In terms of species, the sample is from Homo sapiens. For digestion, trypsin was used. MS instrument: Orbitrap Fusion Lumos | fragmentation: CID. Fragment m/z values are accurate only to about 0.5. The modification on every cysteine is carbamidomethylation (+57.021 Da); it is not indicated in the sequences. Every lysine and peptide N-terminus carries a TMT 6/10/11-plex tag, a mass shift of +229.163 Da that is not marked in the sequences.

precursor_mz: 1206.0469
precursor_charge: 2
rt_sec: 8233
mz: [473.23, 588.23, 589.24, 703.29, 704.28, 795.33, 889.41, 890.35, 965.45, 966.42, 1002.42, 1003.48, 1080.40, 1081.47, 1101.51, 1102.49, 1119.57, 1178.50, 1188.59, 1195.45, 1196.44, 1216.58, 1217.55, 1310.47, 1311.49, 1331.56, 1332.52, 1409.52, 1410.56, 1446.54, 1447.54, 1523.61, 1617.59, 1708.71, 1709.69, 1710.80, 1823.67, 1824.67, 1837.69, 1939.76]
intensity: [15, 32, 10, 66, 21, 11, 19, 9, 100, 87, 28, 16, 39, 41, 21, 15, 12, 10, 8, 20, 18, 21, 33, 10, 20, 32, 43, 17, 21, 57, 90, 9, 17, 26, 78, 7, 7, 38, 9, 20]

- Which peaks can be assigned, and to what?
  473.23 is b2; 588.23 is b3; 589.24 is b3 isotope; 703.29 is b4; 704.28 is b4 isotope; 795.33 is y7; 889.41 is b5; 965.45 is y9; 1002.42 is b6; 1003.48 is b6 isotope; 1080.40 is y10; 1101.51 is b7; 1102.49 is b7 isotope; 1178.50 is y11-NH3; 1188.59 is a8; 1195.45 is y11; 1196.44 is y11 isotope; 1216.58 is b8; 1310.47 is y12; 1331.56 is b9; 1409.52 is y13; 1446.54 is b10; 1708.71 is y15; 1823.67 is y16

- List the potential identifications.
  QDDDWIVDDDGIGYVEDGR - 0.99

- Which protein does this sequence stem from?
  DNA polymerase alpha catalytic subunit (POLA1, P09884), residues 74 to 92.